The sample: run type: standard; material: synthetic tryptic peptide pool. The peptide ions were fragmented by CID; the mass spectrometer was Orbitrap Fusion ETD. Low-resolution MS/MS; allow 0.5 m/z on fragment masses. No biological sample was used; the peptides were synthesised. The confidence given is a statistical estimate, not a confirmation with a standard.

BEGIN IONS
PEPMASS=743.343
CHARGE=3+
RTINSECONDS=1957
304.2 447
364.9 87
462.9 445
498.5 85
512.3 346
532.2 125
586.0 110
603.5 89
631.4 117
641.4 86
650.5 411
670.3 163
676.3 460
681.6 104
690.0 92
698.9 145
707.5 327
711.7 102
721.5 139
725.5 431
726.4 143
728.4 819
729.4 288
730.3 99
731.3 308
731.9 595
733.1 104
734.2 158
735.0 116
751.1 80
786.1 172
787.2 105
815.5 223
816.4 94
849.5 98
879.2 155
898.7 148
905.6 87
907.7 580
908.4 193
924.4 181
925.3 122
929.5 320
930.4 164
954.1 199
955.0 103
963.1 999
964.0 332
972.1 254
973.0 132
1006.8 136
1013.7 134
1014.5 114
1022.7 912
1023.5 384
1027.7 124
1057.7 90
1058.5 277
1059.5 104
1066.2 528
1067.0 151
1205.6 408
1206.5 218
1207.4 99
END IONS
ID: PSTEGGEEHVFENSPVLDER
Conf.: 0.99
PTMs: none | Cleavages seen: 18 of 19 | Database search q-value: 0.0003 | Neutral mass: 2227.007 Da
Annotated peaks: y2 = 304.2 | y6^2 = 364.9 | b9^2 = 462.9 | b10^2 = 512.3 | y4 = 532.2 | b11^2 = 586.0 | y10^2 = 603.5 | y5 = 631.4 | b12-H2O^2 = 641.4 | b12^2 = 650.5 | b13^2 = 707.5 | y12^2 = 721.5 | y6 = 728.4 | y6 M+1 = 729.4 | b14^2 = 751.1 | y13^2 = 786.1 | y7 = 815.5 | y7 M+1 = 816.4 | y15^2 = 879.2 | b17^2 = 905.6 | y16^2 = 907.7 | b9 = 924.4 | b9 M+1 = 925.3 | y8 = 929.5 | y8 M+1 = 930.4 | b18-H2O^2 = 954.1 | b18^2 = 963.1 | y17^2 = 972.1 | y18^2 = 1022.7 | b19^2 = 1027.7 | y9 = 1058.5 | y9 M+1 = 1059.5 | y19^2 = 1066.2 | y10 = 1205.6 | y10 M+1 = 1206.5